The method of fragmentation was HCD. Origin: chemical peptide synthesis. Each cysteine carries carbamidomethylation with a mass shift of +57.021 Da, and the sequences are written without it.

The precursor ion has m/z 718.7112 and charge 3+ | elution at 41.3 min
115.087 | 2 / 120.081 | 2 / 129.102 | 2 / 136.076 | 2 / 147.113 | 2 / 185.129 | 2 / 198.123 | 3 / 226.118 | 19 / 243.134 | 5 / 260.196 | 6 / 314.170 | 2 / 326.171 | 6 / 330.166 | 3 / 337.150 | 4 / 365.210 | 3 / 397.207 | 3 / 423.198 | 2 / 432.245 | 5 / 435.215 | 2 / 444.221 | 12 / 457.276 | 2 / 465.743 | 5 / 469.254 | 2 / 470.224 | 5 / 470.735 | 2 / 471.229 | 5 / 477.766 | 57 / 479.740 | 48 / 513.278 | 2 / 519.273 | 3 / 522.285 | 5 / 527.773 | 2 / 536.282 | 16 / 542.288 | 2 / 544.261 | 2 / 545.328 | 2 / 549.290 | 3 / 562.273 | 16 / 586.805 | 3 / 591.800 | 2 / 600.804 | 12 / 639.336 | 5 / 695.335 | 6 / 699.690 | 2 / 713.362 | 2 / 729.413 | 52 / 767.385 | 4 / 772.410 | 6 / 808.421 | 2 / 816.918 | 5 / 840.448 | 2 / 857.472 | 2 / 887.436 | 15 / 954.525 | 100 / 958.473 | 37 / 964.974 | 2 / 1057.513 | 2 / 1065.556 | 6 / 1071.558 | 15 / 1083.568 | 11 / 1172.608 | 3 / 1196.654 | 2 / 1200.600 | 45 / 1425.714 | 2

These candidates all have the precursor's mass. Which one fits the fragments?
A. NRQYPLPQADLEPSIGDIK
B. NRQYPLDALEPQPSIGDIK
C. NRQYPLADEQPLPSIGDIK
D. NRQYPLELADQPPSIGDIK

B, i.e. NRQYPLDALEPQPSIGDIK. b and y ion matches: 11 for A, 25 for B, 15 for C and 15 for D.

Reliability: high
Fragment ions: [(129.102, "y1-H2O"), (136.076, "Y immonium"), (147.113, "y1"), (185.129, "int. AL"), (198.123, "int. PQ-CO"), (226.118, "int. PQ"), (243.134, "int. LE"), (260.196, "y2"), (314.170, "int. ALE"), (326.171, "int. PLD"), (330.166, "b5(2+)"), (365.210, "y7(2+)"), (397.207, "int. PLDA"), (432.245, "y4"), (435.215, "b7-H2O(2+)"), (444.221, "b7(2+)"), (469.254, "y9-NH3(2+)"), (470.224, "int. PSIGD"), (470.735, "b8-H2O(2+)"), (471.229, "b8-NH3(2+)"), (477.766, "y9(2+)"), (479.740, "b8(2+)"), (527.773, "b9-NH3(2+)"), (536.282, "b9(2+)"), (542.288, "y10(2+)"), (544.261, "b4-H2O"), (545.328, "y5"), (562.273, "b4"), (591.800, "b10-H2O(2+)"), (600.804, "b10(2+)"), (639.336, "int. PLDALE"), (713.362, "b12(2+)"), (729.413, "y7"), (772.410, "b6"), (840.448, "y8-NH3"), (857.472, "y8"), (887.436, "b7"), (954.525, "y9"), (958.473, "b8"), (1065.556, "y10-H2O"), (1071.558, "b9"), (1083.568, "y10"), (1172.608, "a10"), (1196.654, "y11"), (1200.600, "b10"), (1425.714, "b12")]